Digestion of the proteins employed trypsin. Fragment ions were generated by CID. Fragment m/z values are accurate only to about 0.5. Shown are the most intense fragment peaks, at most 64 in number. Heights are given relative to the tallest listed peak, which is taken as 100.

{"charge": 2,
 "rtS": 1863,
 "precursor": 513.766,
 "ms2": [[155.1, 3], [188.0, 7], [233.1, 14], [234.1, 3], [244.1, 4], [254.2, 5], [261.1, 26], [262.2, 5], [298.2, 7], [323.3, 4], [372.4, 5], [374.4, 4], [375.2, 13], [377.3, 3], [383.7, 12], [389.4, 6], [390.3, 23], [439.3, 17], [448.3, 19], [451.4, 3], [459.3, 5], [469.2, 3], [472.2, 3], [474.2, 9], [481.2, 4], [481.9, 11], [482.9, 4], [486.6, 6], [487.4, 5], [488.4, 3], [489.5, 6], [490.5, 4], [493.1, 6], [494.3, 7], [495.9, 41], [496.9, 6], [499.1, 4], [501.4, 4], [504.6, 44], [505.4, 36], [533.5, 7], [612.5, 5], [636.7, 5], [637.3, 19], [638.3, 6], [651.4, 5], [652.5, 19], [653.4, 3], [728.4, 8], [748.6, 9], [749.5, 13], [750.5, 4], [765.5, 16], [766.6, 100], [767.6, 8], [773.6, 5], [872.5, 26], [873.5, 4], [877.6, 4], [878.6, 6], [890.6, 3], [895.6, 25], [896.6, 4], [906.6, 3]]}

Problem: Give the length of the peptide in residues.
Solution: Peptide length = 8 residues.

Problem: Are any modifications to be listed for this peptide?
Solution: Yes, the peptide has a heavy SILAC label on K6 and a heavy SILAC label on K8.

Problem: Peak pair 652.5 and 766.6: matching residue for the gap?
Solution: That is a gap of 114.1, so it matches asparagine (N) (residue mass 114.0).

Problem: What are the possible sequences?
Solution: MENFDK[Label:13C(6)15N(2)]VK[Label:13C(6)15N(2)], probability 99%

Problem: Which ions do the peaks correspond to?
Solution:
* 233.1 = a2
* 254.2 = y2
* 261.1 = b2
* 372.4 = y3-H2O
* 375.2 = b3
* 383.7 = y6++
* 390.3 = y3
* 439.3 = y7-H2O++
* 448.3 = y7++
* 504.6 = parent-H2O++
* 637.3 = b5
* 638.3 = b5 isotope
* 652.5 = y5
* 653.4 = y5 isotope
* 748.6 = y6-H2O
* 749.5 = y6-NH3
* 750.5 = y6-NH3 isotope
* 766.6 = y6
* 767.6 = y6 isotope
* 773.6 = b6
* 872.5 = b7
* 873.5 = b7 isotope
* 877.6 = y7-H2O
* 878.6 = y7-NH3
* 895.6 = y7
* 896.6 = y7 isotope

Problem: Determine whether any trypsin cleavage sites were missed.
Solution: Zero.

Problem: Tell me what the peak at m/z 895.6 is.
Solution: The ion at m/z 895.6 is y7, corresponding to the last 7 residues (ENFDKVK), charge 1+.

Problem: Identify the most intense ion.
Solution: The identity of the m/z 766.6 peak is y6: the last 6 residues (NFDKVK), charge 1+.